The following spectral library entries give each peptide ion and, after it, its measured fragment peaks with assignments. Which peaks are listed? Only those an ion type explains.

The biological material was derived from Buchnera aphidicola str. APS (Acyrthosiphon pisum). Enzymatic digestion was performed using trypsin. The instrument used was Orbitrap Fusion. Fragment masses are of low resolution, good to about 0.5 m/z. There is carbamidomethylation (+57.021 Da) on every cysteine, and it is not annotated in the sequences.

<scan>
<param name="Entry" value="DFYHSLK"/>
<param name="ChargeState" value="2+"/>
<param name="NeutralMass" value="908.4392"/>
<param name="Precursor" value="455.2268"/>
<mz_values>110.22 120.10 129.04 130.10 136.03 147.10 235.06 245.00 260.13 263.14 347.22 397.76 484.32 563.31 647.38</mz_values>
<intensity_values>12 65 32 37 44 36 100 12 11 10 29 16 27 10 32</intensity_values>
<assignment>"H immonium" "F immonium" "y1-H2O" "y1-NH3" "Y immonium" "y1" "a2" "b2-H2O" "y2" "b2" "y3" "y6++" "y4" "b4" "y5"</assignment>
</scan>
ID confidence: 99%

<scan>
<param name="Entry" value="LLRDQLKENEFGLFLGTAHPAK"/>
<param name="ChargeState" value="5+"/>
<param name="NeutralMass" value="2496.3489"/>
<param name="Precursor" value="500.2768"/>
<mz_values>120.12 129.16 147.15 199.17 315.16 341.31 482.28 555.95 620.57 626.40 681.42 682.30 711.55 739.57 740.49 794.45</mz_values>
<intensity_values>100 14 9 8 18 11 10 6 11 6 32 13 9 13 6 8</intensity_values>
<assignment>"F immonium" "y1-H2O" "y1" "a2" "y3" "y7++" "b12+++" "b9++" "b10++" "b5" "y7" "y7 isotope" "a6" "b6" "b6 isotope" "y8"</assignment>
</scan>
ID confidence: 99%

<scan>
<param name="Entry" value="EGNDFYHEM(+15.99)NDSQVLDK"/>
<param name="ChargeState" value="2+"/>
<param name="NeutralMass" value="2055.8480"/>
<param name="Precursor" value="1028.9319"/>
<mz_values>120.08 129.10 147.15 262.10 283.10 301.19 375.26 376.14 398.13 474.46 545.28 689.42 748.14 821.44 964.51 992.55 1020.17 1331.70</mz_values>
<intensity_values>21 53 48 88 24 21 86 22 42 39 23 43 37 24 26 33 100 27</intensity_values>
<assignment>"F immonium" "y1-H2O" "y1" "y2" "b3-H2O" "b3" "y3" "y3 isotope" "b4-H2O" "y4" "b5-H2O" "y6" "y12++" "y13++" "y16++ or a8" "b8" "parent-H2O++" "y11"</assignment>
</scan>
ID confidence: 99%